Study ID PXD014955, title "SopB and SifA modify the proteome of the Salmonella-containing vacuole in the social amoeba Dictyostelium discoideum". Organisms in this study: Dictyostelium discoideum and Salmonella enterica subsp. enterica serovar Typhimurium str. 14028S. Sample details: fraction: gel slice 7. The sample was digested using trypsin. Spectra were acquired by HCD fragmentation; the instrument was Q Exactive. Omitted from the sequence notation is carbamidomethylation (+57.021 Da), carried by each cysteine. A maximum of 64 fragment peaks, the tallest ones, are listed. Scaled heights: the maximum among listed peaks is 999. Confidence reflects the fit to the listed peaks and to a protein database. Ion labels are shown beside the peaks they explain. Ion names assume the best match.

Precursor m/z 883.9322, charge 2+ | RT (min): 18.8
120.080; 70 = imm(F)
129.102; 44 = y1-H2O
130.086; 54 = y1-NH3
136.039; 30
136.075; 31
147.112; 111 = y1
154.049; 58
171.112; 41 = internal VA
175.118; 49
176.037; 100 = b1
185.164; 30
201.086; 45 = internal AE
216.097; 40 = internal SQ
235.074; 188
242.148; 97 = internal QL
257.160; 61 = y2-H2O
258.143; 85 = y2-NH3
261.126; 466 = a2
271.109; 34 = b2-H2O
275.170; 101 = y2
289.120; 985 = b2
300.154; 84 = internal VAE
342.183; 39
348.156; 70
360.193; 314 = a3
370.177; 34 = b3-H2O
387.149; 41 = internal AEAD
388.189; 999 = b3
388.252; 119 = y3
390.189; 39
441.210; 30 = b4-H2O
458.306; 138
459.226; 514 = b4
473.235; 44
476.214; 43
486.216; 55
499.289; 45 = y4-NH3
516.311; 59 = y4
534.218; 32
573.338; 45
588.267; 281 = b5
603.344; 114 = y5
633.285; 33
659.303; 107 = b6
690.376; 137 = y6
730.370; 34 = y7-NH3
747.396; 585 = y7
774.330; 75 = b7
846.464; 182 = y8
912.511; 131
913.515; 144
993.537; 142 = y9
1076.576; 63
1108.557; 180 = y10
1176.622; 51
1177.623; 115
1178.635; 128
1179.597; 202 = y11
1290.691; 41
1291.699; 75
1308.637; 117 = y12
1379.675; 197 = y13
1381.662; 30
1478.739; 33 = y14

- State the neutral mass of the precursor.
  That works out to 1765.850 Da: (m/z − 1.00728) × 2.

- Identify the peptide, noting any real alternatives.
  - (fo)-M(ox)IVAEADFVGSSQLQK (very likely, 90%)

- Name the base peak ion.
  The ion b3 gives the peak at m/z 388.189; it corresponds to the first 3 residues (MIV), charge 1+.